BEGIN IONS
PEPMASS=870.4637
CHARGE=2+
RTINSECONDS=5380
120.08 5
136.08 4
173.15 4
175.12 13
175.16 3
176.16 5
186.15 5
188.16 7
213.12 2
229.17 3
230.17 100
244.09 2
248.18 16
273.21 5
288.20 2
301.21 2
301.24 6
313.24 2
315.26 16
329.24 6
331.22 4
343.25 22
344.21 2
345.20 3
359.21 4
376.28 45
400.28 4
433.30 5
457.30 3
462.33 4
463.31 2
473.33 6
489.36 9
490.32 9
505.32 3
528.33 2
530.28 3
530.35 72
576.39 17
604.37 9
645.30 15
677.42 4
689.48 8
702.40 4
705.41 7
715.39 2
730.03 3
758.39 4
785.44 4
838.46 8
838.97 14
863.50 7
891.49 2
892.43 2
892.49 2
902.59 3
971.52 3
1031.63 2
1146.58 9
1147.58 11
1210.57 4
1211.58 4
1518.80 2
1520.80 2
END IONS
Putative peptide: (tmt)-IFNTWM(ox)GDPGK(tmt) (99%)
Mods: a TMT 6/10/11-plex tag on the N-terminus, oxidation on M6 and a TMT 6/10/11-plex tag on K11
Monoisotopic mass: 1738.9118 Da
Precursor mass error: +0.6 ppm
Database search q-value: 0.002
Peak annotations: Imm-F 120.08; intact tag 230.17; a1 315.26; b1 343.25; y1 376.28; y2 433.30; a2 462.33; b2 490.32; y3 530.35; b3 604.37; a4 677.42; y5 702.40; b4 705.41; y6-CH4SO 785.44; p-CH4SO++ 838.46; p-CH4SO++ isotope 838.97; a5 863.50; b5 891.49; b5 isotope 892.49; y7-CH4SO 971.52; b8-CH4SO 1146.58; b8-CH4SO isotope 1147.58; b8 1210.57; b8 isotope 1211.58

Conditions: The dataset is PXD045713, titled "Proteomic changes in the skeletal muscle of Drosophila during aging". Sample organism: Drosophila melanogaster. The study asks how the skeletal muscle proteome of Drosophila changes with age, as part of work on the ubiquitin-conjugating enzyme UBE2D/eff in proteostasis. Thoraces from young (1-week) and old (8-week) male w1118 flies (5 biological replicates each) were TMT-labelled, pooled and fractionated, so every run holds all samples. Conditions of this sample: run type: fraction series; strain: w1118; material: thorax (skeletal muscle), male; mixed conditions: age 1 week and 8 weeks; fraction: 15. Digestion was done with trypsin. Mass spectrometer: Orbitrap Fusion. Fragmentation method: HCD.